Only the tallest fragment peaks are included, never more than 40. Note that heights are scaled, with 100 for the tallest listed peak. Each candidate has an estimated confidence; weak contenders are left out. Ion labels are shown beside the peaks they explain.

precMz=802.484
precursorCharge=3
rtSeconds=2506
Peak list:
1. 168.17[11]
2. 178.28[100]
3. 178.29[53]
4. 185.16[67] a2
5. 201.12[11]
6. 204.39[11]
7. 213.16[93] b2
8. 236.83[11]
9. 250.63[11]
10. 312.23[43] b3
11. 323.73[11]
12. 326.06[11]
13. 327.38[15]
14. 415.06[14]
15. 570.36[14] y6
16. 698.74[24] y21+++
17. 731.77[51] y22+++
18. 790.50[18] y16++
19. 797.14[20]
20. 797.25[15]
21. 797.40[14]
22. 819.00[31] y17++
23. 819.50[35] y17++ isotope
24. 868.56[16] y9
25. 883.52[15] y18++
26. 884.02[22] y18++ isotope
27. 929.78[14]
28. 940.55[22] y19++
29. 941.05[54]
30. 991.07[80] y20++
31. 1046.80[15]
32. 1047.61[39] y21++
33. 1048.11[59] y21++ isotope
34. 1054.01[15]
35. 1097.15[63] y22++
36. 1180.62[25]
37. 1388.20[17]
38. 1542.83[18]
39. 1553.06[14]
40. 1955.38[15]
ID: IVVLTNEGTEALLALGIKPVGAVK, 90%
Mods: none
Formula: C110H193N27O32
Matched intensity: 58%
Protein's organism: Bacillus subtilis
Precursor neutral mass: 2404.430 Da

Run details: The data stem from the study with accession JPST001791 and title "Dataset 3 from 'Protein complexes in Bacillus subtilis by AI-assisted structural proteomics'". Sample: Bacillus subtilis subsp. subtilis str. 168. The sample: strain: 168; material: cells, soluble proteome; treatment: in-cell crosslinking with DSSO; extract: crosslinked peptides enriched by cation exchange and size exclusion chromatography. Proteins were digested with trypsin. Spectra from Orbitrap Fusion Lumos.